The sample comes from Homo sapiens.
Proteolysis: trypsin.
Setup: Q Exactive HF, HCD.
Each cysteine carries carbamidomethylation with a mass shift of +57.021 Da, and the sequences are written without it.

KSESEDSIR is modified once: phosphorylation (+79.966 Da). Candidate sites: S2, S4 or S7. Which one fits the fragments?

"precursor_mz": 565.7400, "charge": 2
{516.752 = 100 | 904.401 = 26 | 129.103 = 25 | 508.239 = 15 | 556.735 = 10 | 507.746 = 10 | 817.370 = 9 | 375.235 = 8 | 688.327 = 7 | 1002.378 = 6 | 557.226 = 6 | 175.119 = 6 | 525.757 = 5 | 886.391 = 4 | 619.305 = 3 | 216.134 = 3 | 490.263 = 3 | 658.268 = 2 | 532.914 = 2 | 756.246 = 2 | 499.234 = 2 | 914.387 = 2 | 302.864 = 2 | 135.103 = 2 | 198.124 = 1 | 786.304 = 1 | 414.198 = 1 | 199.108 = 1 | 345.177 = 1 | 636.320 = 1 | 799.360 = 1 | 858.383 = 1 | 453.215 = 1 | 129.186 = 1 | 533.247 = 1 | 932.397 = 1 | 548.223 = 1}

Looking at b2 at 216.134, b3 at 345.177 and y6 at 786.304, the match is with S4, not with S2. The ion evidence from y3 at 375.235, y4 at 490.263 and y5 at 619.305 matches a modified S4 and not a modification on S7. S4 carries the modification: KSES(+79.97)EDSIR.

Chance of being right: 99%
Ion assignments: 175.119: y1; 198.124: b2-H2O; 199.108: b2-NH3; 216.134: b2; 345.177: b3; 375.235: y3; 414.198: b4-H3PO4; 490.263: y4; 516.752: parent-H3PO4++; 556.735: parent-H2O++; 557.226: parent-NH3++; 619.305: y5; 658.268: b6-H3PO4; 688.327: y6-H3PO4; 756.246: b6; 786.304: y6; 817.370: y7-H3PO4; 858.383: b8-H3PO4; 904.401: y8-H3PO4; 1002.378: y8